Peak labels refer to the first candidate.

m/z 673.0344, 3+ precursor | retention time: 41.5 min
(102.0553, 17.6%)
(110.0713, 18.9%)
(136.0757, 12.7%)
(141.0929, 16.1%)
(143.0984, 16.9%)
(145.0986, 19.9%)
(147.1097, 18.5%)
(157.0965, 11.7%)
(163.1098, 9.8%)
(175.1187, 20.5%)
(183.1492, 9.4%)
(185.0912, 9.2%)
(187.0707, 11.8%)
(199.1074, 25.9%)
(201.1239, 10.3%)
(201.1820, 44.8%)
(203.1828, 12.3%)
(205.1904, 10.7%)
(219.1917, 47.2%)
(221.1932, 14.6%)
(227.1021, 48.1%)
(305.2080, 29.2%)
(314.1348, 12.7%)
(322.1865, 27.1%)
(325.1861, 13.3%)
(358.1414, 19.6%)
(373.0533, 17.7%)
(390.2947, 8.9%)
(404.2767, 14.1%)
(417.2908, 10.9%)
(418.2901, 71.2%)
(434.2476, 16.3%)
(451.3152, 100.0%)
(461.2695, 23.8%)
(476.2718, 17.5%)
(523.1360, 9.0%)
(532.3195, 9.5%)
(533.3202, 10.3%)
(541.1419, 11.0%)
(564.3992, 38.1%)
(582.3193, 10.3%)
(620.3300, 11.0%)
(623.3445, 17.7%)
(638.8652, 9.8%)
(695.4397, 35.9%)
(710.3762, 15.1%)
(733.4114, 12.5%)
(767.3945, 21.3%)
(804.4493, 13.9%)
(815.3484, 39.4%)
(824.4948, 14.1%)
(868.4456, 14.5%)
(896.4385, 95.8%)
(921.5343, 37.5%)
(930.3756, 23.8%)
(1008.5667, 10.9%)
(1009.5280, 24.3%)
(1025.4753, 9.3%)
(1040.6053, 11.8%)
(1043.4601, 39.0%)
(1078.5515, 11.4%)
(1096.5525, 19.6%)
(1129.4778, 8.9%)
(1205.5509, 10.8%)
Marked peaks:
102.0553  immonium E
314.1348  internal SPE
358.1414  internal PEM
451.3152  y1
461.2695  y5²⁺
476.2718  b2
564.3992  y2
623.3445  b3
695.4397  y3
710.3762  b4
767.3945  b5
868.4456  a6
896.4385  b6
921.5343  y5
1008.5667  y6
1009.5280  b7
1078.5515  b8-H2O
1096.5525  b8
Best hit: (itraq8)-GNFSGEISPEMIK(itraq8) [very strong]
Elemental formula: C75[13C]14H145N21[15N]2O27S
Calculated monoisotopic mass: 2016.0811 Da
Mass error: +0.1 ppm
Intensity explained: 38%
Bonds covered: 10 of 12
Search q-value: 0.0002
Observed mass: 2016.081 Da
Order not shown by the fragments: G1-N2, P9-E10

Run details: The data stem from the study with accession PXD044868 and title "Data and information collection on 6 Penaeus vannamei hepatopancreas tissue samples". In terms of species, the sample is from Penaeus vannamei. Sample details: material: hepatopancreas; treatment: white spot syndrome virus infection; time: 12 h post infection. For digestion, trypsin was used. Tandem mass spectra were obtained on Q Exactive HF.